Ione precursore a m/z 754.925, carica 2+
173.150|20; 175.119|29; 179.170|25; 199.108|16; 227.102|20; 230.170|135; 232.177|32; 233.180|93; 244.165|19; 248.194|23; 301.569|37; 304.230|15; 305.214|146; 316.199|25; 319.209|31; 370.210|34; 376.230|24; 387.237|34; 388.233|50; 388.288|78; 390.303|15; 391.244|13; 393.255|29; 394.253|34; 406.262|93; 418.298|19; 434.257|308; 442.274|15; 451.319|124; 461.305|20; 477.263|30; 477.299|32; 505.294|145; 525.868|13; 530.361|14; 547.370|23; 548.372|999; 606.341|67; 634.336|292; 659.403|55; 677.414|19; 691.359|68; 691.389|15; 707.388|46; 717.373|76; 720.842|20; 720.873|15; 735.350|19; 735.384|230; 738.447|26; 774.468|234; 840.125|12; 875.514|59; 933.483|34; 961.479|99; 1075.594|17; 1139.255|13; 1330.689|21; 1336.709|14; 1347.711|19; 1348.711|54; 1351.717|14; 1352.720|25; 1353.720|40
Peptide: [TMTpro]-EAETPEPK[TMTpro] (confident, 99%)
Chemical formula: C54[13C]14H111N11[15N]4O22
Calculated mass: 1507.8379 Da
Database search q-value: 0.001
Protein match: Coiled-coil domain containing 9B (Ccdc9b, D3ZKN0)
Protein positions: 465-472
Species: Rattus norvegicus
Assigned peaks:
451.319 → y1
548.372 → y2
677.414 → y3
774.468 → y4
875.514 → y5
1075.594 → y7
434.257 → b1
505.294 → b2
634.336 → b3
735.384 → b4
961.479 → b6
530.361 → y2-H2O
659.403 → y3-H2O
717.373 → b4-H2O
406.262 → a1
477.299 → a2
606.341 → a3
707.388 → a4
933.483 → a6
199.108 → int TP
227.102 → int PE
305.214 → tag ion

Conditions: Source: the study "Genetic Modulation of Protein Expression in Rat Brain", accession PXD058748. Sample source (organism): Rattus norvegicus. Recorded for this sample: material: whole brain. Digestion protease: trypsin. The instrument was Orbitrap Fusion, and the fragmentation method was HCD.